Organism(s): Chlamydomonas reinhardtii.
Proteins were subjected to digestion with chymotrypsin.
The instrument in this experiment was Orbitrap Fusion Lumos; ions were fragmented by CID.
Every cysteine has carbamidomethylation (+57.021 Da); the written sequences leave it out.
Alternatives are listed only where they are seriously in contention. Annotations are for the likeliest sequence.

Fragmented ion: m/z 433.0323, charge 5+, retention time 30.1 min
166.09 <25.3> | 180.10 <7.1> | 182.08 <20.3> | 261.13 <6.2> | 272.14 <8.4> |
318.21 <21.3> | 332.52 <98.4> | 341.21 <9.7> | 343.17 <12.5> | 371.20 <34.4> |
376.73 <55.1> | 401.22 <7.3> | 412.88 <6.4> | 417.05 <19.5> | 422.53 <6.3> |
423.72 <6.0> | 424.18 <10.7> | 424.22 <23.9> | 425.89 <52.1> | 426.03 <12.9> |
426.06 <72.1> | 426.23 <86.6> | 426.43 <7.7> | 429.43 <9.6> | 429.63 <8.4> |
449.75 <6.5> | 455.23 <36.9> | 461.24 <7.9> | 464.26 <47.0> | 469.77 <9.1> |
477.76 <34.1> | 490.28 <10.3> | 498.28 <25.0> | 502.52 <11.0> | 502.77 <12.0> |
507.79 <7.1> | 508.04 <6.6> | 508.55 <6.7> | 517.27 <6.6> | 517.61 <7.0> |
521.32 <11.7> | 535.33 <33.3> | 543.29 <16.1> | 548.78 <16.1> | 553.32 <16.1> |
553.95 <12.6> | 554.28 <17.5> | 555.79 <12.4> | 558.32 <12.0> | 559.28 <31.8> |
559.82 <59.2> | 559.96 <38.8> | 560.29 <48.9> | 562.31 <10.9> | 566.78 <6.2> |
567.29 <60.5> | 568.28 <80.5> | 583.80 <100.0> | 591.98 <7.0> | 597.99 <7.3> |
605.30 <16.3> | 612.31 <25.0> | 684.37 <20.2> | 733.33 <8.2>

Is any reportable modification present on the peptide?
Nope.

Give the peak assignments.
553.32 y5
341.21 y6++
376.73 y7++
469.77 y8++
498.28 y9++
332.52 y9+++
555.79 y10++
517.27 y14+++
559.96 y15+++
272.14 b2
371.20 b3
477.76 b8++
583.80 b10++
612.31 b11++
429.43 p-H2O^5
429.63 p-NH3^5
343.17 int. REG
517.61 y14+++ iso1
560.29 y15+++ iso1

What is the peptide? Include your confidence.
RDVLQREGPDGWAKAVRAH
Confidence in the match: 0.99

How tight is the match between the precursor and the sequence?
Calculated m/z: 433.0333; error: -2.3 ppm.